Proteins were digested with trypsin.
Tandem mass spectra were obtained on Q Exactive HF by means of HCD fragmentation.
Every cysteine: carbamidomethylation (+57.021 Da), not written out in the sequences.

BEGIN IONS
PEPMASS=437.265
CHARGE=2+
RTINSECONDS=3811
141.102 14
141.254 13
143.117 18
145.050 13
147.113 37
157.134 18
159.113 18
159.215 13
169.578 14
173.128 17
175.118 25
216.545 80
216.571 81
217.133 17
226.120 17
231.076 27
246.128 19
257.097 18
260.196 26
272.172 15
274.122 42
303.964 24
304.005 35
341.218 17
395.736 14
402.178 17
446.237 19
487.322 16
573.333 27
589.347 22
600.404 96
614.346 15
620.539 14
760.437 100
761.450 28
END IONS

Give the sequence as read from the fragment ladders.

The precursor appears at m/z 437.265 with charge 2+; its neutral mass is 872.515 Da.

In the y series, reading runs from the C-terminus and begins at water plus a proton (19.018):
y1 147.113: +128.095 = K
y2 260.196: +113.083 = L/I
y4 487.322: +227.126 = a gap, perhaps A + R, or L/I + N, or Q + V
y5 600.404: +113.082 = L/I
y6 760.437: +160.033 = C(+57.02)
Subtract the last y ion from the whole peptide (MH+): 113.09 = L/I

From these steps alone: LCL<227.126>LK. Any L could be I.

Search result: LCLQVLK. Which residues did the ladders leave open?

- QV: calculated 227.127, observed 227.126
Total: 872.515 Da calculated, 872.515 Da from the precursor.

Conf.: 95%
Assignments: 760.44 y_6, 600.40 y_5, 274.12 b_2, 147.11 y_1, 260.20 y_2, 246.13 a_2, 402.18 internal CLQ, 341.22 internal LQV, 487.32 y_4